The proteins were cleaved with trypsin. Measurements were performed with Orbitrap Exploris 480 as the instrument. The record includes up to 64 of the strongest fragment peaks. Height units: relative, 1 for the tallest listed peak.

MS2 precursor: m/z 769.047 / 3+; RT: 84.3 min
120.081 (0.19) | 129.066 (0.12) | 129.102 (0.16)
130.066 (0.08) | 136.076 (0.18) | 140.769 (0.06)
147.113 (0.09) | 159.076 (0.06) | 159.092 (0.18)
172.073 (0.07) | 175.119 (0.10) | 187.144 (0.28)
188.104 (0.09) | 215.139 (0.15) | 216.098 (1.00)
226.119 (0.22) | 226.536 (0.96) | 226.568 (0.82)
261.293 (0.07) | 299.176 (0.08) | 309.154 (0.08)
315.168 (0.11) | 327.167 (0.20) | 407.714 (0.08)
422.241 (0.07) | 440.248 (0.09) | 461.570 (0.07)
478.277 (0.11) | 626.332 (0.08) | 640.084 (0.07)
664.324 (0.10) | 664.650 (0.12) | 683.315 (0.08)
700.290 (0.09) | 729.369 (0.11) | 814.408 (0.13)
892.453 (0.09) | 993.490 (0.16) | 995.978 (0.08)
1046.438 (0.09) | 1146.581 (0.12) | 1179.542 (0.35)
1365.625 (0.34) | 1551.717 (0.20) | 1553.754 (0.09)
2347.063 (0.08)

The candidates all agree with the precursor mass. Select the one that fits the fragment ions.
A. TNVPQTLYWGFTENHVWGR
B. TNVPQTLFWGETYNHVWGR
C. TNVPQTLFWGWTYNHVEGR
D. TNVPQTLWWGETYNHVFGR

D, sequence TNVPQTLWWGETYNHVFGR.

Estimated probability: 99%
Fragment assignments: 120.08 = imm(F), 136.08 = imm(Y), 159.09 = imm(W), 175.12 = y_1, 187.14 = TL-CO internal, 188.10 = a_2, 215.14 = TL internal, 216.10 = b_2, 226.12 = PQ internal, 309.15 = PQT-H2O internal, 315.17 = b_3, 327.17 = PQT internal, 440.25 = PQTL internal, 478.28 = y_4, 626.33 = PQTLW internal, 664.32 = y_16+++, 683.32 = y_11++, 729.37 = y_6, 892.45 = y_7, 993.49 = y_8, 995.98 = y_16++, 1179.54 = y_10, 1365.63 = y_11, 1551.72 = y_12